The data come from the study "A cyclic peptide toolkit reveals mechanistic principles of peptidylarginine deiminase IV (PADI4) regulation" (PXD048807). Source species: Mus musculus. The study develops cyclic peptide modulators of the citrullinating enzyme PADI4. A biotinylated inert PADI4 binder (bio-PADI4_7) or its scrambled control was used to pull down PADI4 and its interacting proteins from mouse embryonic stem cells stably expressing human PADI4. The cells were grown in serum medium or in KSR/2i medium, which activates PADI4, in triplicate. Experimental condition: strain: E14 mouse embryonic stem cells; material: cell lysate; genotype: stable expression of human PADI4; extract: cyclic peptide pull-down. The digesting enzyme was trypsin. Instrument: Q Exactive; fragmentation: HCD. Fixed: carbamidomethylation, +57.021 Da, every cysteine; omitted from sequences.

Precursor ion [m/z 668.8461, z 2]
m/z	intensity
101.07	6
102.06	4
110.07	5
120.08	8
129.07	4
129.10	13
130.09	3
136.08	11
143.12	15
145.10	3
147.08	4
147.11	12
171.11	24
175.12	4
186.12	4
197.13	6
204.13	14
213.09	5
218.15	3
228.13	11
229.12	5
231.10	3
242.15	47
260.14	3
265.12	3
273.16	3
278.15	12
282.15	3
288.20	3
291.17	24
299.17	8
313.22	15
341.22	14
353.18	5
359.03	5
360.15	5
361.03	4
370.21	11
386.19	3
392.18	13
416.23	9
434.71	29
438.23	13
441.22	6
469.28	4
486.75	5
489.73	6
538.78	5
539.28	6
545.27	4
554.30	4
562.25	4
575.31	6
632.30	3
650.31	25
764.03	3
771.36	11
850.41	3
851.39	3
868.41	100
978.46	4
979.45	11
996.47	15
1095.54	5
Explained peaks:
y8	868.41
b3	242.15
y8²⁺	434.71
b2	171.11
y9	996.47
a4	313.22
a2	143.12
b4	341.22
y9-NH3	979.45
y7	771.36
AAVQ internal	370.21
VQ internal	228.13
y4	416.23
AVQ internal	299.17
y9-H2O²⁺	489.73
immonium Q	101.07
y10	1095.54
b5	469.28
immonium E	102.06
y1	175.12
y5	545.27
y9-H2O	978.46
y8-NH3	851.39
y7²⁺	386.19
y8-H2O	850.41
Interpretation: VAAVQPPEEGPSR, 99%
Modifications: none
Molecular formula: C57H93N17O20
Precursor mass error: -0.5 ppm
Explained intensity: 58%
Bond coverage: 8 of 12
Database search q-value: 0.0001
From protein: Eukaryotic translation initiation factor 4B (Eif4b, Q8BGD9)
Position in protein: 512-524
Protein's organism: Mus musculus
Stretches of unproven order: V1-A2, P7-E8, G10-S12